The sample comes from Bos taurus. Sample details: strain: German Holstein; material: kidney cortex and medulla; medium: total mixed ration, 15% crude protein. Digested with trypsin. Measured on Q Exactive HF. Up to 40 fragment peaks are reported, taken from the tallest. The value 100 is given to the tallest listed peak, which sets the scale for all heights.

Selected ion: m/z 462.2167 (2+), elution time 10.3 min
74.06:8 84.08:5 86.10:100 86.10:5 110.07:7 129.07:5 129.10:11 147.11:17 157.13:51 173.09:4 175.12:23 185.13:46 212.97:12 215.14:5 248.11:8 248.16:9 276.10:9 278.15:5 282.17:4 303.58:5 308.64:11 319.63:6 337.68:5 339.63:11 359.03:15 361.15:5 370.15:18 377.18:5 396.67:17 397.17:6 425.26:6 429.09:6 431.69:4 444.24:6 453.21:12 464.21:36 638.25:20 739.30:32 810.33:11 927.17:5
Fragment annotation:
175.12  y(1)
377.18  y(3)
464.21  y(4)
638.25  y(5)
319.63  y(5)++
739.30  y(6)
370.15  y(6)++
810.33  y(7)
185.13  b(2)
361.15  y(6)-H2O++
396.67  y(7)-H2O++
397.17  y(7)-NH3++
157.13  a(2)
453.21  p-H2O++
173.09  int. AT
248.11  int. TC(+71.04)-CO
276.10  int. TC(+71.04)
74.06  immonium T
86.10  immonium L/I
Best hit: LATC(+71.04)SSDR
Est. probability: 0.99
Runners-up: n/a
Elemental formula: C35H62N12O15S | Theoretical neutral mass: 922.4178 Da | Mass error: +1.1 ppm | Intensity explained: 72% | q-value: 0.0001 | Protein: Protein SEC13 homolog (SEC13, Q3ZCC9) | Position in protein: 28-35 | Observed mass: 922.419 Da